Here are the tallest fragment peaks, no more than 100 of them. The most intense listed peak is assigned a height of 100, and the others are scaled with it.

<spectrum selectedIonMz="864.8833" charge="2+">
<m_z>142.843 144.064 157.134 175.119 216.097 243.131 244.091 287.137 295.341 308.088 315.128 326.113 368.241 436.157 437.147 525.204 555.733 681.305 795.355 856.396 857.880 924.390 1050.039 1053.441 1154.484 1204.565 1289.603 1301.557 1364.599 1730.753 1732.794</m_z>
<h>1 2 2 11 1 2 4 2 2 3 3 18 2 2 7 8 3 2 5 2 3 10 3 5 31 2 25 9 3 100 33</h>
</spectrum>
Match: ALDGAFTEENRAQC(+47.98)R
Certainty: strong, 90%
Modifications: trioxidation on C14 | Theoretical neutral mass: 1727.7533 Da | Precursor error: -0.7 ppm | Intensity explained: 37% | Bond coverage: 9 of 14 | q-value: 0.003 | Source protein: Talin-1 (TLN1, Q9Y490) | Location: 1545-1559 | Precursor neutral mass: 1727.752 Da | Order taken from the database: A1-A5, A12-Q13
Annotated peaks: {"a2": 157.134, "y1": 175.119, "DGA internal": 244.091, "y2": 326.113, "y3-NH3": 437.147, "y4": 525.204, "y5": 681.305, "y6": 795.355, "y7": 924.390, "y8": 1053.441, "y9": 1154.484, "b11": 1204.565, "y10": 1301.557}

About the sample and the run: Organism of origin: Homo sapiens. Recorded for this sample: material: kidney glomeruli (laser-microdissected, FFPE biopsy); clinical group: primary focal segmental glomerulosclerosis. Proteolysis was carried out with trypsin. These spectra were measured on Q Exactive.